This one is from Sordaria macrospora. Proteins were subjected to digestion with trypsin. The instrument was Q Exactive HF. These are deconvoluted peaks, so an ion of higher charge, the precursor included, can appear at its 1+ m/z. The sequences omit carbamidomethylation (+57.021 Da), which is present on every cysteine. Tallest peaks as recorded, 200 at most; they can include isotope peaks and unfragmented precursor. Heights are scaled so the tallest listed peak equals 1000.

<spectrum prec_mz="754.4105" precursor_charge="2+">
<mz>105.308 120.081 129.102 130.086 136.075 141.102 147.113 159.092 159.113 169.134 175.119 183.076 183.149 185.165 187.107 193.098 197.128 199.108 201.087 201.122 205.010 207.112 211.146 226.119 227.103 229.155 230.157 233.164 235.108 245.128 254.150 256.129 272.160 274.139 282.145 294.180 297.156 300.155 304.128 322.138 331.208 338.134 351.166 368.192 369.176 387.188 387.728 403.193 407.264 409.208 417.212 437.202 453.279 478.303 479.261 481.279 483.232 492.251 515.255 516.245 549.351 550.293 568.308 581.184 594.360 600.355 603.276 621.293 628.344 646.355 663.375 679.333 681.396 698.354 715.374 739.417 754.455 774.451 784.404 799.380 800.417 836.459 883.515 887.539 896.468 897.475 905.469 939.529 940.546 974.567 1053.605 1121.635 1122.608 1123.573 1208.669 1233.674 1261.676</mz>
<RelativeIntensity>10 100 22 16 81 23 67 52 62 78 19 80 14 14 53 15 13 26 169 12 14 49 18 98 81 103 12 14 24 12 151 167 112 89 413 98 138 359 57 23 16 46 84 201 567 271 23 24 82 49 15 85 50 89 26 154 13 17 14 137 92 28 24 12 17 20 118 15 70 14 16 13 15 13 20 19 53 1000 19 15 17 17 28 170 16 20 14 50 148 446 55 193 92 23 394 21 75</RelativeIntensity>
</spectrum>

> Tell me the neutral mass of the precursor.
1506.806 Da. Working: subtract the proton mass 1.00728 from the m/z, then multiply by 2.

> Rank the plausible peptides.
[Acetyl]-ASVSFSLPQAALFK
Chance of being right: 99%
Alternative assignments: nothing close

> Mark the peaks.
Imm-F 120.081; y1-H2O 129.102; y1-NH3 130.086; y1 147.113; int(SV-CO) 159.113; b2-H2O 183.076; int(LP-CO) 183.149; int(SV) 187.107; b2 201.087; int(SL) 201.122; int(SF-CO) 207.112; int(LP) 211.146; int(PQ) 226.119; int(SF) 235.108; int(SVS-H2O) 256.129; a3 272.160; int(SVS) 274.139; b3-H2O 282.145; y2 294.180; int(PQA) 297.156; b3 300.155; int(SFS-H2O) 304.128; int(SFS) 322.138; int(PQAA) 368.192; b4-H2O 369.176; b4 387.188; y7^2 387.728; y3 407.264; y4 478.303; int(PQAAL) 481.279; b5-H2O 516.245; b6-H2O 603.276; b6 621.293; int(PQAALF) 628.344; y7 774.451; y8 887.539; y9 974.567; y10 1121.635; y11 1208.669

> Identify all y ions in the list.
y1, y2, y3, y4, y7, y8, y9, y10 and y11.

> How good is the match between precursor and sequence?
Compared with the calculated m/z (754.4114), the error amounts to -1.2 ppm.

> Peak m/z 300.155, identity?
m/z 300.155 corresponds to b3, i.e. the first 3 residues (ASV), charge 1+.

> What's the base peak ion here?
The ion observed at m/z 774.451 is y7. It represents the last 7 residues (PQAALFK), charge 1+.